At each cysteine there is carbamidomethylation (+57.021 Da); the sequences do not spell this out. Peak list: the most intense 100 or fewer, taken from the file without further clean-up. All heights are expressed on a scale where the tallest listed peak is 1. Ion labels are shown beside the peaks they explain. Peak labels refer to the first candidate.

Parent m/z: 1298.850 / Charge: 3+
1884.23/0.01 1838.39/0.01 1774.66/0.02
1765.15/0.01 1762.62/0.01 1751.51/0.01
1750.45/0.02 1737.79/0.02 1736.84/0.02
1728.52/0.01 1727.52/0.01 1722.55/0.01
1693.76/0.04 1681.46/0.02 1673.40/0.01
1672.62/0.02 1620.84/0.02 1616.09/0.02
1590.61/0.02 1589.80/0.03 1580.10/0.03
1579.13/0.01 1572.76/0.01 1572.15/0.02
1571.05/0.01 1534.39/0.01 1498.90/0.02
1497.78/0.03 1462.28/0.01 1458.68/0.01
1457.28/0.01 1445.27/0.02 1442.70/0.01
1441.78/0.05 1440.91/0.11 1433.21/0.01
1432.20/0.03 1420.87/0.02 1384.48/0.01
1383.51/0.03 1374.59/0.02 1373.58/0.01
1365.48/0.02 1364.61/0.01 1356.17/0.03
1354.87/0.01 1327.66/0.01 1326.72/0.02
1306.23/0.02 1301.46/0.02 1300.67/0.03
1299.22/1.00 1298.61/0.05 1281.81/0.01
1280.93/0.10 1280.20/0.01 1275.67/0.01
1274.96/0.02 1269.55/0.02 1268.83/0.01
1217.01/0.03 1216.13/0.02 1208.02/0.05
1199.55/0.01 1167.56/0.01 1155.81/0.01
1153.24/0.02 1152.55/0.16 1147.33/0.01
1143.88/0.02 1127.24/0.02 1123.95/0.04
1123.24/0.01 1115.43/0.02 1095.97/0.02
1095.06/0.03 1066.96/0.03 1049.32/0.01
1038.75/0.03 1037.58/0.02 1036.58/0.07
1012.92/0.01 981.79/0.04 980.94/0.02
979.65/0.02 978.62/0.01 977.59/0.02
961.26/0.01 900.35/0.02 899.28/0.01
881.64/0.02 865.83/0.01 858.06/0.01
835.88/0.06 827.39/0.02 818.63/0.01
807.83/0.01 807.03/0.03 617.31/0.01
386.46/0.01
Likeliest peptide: not identified

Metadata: The origin of the sample is Arabidopsis thaliana. Sample details: strain: Columbia-0; genotype: wild type; time: 10 d growth, 5 min treatment; medium: modified Murashige and Skoog liquid medium with 1% sucrose; extract: soluble fraction, phosphopeptides enriched by TiO2; fraction: SCX fraction 7. Acquisition was done on LTQ Orbitrap. MS2 resolution: low (0.5 m/z tolerance).